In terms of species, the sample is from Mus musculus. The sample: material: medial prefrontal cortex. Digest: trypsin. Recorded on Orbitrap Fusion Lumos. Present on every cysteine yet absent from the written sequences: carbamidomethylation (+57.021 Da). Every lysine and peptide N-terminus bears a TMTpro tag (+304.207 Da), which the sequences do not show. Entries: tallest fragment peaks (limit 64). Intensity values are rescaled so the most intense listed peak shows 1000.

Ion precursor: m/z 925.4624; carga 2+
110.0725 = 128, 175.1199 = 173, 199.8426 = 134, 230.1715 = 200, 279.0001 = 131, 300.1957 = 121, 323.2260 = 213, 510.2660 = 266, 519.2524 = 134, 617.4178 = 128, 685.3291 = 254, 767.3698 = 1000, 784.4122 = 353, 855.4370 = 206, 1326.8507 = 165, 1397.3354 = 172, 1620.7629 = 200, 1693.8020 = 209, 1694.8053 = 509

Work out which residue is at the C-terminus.
R = arginine.

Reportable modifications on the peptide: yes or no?
No.

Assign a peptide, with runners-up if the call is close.
GCYVALDQEAYTR (0.99)

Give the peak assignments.
175.1199: y1, 510.2660: y4, 685.3291: b3, 767.3698: y6, 784.4122: b4, 855.4370: b5

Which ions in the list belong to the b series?
b3, b4 and b5.

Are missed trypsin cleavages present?
No site was missed.

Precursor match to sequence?
The calculated m/z is 925.4573, so the error is +5.5 ppm.